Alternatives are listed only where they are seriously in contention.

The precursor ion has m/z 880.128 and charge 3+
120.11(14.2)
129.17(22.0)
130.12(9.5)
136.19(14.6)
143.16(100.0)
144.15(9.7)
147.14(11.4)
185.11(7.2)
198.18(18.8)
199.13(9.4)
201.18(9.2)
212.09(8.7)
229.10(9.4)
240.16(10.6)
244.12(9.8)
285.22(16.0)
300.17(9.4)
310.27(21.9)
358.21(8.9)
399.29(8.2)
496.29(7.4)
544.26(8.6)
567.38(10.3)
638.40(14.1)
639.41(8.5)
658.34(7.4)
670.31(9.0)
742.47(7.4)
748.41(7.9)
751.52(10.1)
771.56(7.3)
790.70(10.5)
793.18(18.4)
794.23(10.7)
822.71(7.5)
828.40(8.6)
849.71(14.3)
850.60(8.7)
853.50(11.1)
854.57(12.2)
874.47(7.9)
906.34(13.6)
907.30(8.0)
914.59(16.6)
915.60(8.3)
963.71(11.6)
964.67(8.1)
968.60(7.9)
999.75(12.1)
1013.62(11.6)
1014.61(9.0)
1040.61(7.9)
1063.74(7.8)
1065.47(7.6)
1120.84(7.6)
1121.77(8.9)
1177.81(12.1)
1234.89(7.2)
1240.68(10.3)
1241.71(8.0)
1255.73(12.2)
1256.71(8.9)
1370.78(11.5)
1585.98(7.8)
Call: (cam)-INNNEADLITLDGGKVYIAGTVYK [0.80]
Measured neutral mass: 2637.362 Da
Annotation: 143.16: a1, 129.17: y1-H2O, 310.27: y2, 793.18: y15++, 914.59: y8, 285.22: b2, 136.19: imm Y, 849.71: y16++, 638.40: y6, 906.34: y17++, 1255.73: y12, 1177.81: y22++, 963.71: y18++, 1013.62: y9, 1370.78: y13, 147.14: y1, 1240.68: a11, 567.38: y5, 751.52: y7, 1014.61: y9 isotope, 1256.71: y12 isotope, 828.40: b7, 915.60: y8 isotope, 399.29: b3, 874.47: p-H2O+++, 1063.74: y20++, 1065.47: b20++, 1120.84: y21++, 496.29: b4-NH3, 742.47: y14++, 1234.89: y23++

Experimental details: Source organism: Exaiptasia diaphana. Sample conditions: material: host tissue fraction (symbionts removed). Peptides were generated by digestion with trypsin. The instrument in this experiment was Orbitrap Fusion Lumos; ions were fragmented by HCD. The fragment scans are low resolution (about ±0.5 m/z).